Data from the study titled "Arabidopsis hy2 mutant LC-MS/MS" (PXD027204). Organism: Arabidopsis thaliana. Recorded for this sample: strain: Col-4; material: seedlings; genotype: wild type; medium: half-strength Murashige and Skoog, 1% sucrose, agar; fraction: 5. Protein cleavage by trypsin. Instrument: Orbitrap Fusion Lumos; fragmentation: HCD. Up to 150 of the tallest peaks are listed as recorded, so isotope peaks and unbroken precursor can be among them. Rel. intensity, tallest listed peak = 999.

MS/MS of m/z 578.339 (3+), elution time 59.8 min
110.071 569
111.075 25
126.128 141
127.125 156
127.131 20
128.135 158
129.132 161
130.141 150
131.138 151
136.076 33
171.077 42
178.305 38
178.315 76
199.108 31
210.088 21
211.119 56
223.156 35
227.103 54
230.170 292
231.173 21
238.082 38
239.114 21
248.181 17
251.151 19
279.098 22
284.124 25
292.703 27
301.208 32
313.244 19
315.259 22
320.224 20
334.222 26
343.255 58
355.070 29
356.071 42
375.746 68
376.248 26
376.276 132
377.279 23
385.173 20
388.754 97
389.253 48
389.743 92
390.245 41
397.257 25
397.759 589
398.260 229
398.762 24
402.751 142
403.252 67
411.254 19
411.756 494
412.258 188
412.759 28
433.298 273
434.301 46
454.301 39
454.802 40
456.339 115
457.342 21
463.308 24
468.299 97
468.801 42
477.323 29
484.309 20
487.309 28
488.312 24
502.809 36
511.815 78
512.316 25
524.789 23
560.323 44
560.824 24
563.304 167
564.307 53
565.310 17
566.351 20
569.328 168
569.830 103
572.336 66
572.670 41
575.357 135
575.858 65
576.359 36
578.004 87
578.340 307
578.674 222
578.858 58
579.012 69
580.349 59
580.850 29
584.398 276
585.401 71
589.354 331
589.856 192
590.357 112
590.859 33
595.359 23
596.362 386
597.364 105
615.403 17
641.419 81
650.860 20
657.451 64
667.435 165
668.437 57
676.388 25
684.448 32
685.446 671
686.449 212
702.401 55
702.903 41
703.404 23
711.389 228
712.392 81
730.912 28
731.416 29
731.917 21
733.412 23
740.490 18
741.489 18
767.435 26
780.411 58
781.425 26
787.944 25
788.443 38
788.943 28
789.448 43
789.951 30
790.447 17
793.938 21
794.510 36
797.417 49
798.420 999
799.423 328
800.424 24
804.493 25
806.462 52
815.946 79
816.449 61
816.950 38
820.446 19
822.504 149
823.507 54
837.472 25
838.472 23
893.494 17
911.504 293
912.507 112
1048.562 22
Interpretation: [+229.1629]-LIQTHISDYGK[+229.1629]
Assignment confidence: firm, 99%
Modified residues: a TMT 6/10/11-plex tag on the N-terminus and a TMT 6/10/11-plex tag on K11
Calculated monoisotopic mass: 1731.9925 Da
Explained intensity: 68%
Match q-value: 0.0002
Measured neutral mass: 1731.995 Da
Explained peaks: 376.276 y1; 433.298 y2; 596.362 y3; 711.389 y4; 798.420 y5; 911.504 y6; 1048.562 y7; 524.789 y7++; 343.255 b1; 456.339 b2; 584.398 b3; 685.446 b4; 822.504 b5; 411.756 b5++; 468.299 b6++; 511.815 b7++; 569.328 b8++; 650.860 b9++; 780.411 y5-H2O; 893.494 y6-H2O; 667.435 b4-H2O; 804.493 b5-H2O; 402.751 b5-H2O++; 502.809 b7-H2O++; 560.323 b8-H2O++; 315.259 a1; 657.451 a4; 794.510 a5; 572.336 precursor-H2O+++; 578.340 precursor+++; 211.119 TH-CO internal; 223.156 HI-CO internal; 239.114 TH internal; 251.151 HI internal; 279.098 DY internal; 110.071 H immonium; 136.076 Y immonium; 230.170 intact tag; 126.128 tag reporter; 127.125 tag reporter; 127.131 tag reporter; 128.135 tag reporter; 129.132 tag reporter; 130.141 tag reporter; 131.138 tag reporter; 111.075 H immonium iso1; 231.173 intact tag iso1; 377.279 y1 iso1; 403.252 b5-H2O++ iso1; 412.258 b5++ iso1; 412.759 b5++ iso2; 434.301 y2 iso1; 457.342 b2 iso1; 468.801 b6++ iso1; 512.316 b7++ iso1; 560.824 b8-H2O++ iso1; 569.830 b8++ iso1; 572.670 precursor-H2O+++ iso1; 578.674 precursor+++ iso1; 579.012 precursor+++ iso2; 585.401 b3 iso1; 597.364 y3 iso1; 668.437 b4-H2O iso1; 686.449 b4 iso1; 712.392 y4 iso1; 799.423 y5 iso1; 800.424 y5 iso2; 823.507 b5 iso1; 912.507 y6 iso1